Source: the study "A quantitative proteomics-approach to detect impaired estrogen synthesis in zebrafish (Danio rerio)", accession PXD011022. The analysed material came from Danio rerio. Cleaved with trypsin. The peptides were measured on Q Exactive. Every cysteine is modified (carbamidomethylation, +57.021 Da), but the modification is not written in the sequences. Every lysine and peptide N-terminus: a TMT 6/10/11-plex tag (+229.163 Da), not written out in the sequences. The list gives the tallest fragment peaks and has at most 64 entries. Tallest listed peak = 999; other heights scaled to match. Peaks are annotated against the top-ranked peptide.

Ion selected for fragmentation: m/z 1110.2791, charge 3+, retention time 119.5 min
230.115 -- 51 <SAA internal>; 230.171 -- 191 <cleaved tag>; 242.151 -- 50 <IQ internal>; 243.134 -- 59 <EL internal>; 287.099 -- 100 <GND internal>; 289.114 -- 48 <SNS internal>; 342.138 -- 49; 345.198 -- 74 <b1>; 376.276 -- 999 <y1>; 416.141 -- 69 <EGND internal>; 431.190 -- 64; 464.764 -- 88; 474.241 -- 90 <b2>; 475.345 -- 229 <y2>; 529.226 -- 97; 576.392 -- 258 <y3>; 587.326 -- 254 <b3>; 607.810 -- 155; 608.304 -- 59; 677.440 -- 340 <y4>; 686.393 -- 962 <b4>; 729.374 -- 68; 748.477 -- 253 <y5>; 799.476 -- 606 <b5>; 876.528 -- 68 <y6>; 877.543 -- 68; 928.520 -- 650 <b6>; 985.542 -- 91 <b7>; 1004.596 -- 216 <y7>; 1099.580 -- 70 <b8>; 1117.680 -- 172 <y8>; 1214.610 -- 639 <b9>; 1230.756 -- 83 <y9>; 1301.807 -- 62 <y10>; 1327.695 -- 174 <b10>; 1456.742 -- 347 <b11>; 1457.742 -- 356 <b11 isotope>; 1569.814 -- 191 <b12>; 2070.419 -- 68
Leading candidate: DELVLEGNDIELVSNSAALIQQATTVK (99%)
Molecular formula: C139[13C]8H248N34[15N]2O50
Calculated monoisotopic mass: 3327.8179 Da
Explained intensity: 92%
Bonds covered: 22 of 26
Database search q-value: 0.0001
Organism: Danio rerio
Order not shown by the fragments: V13-A17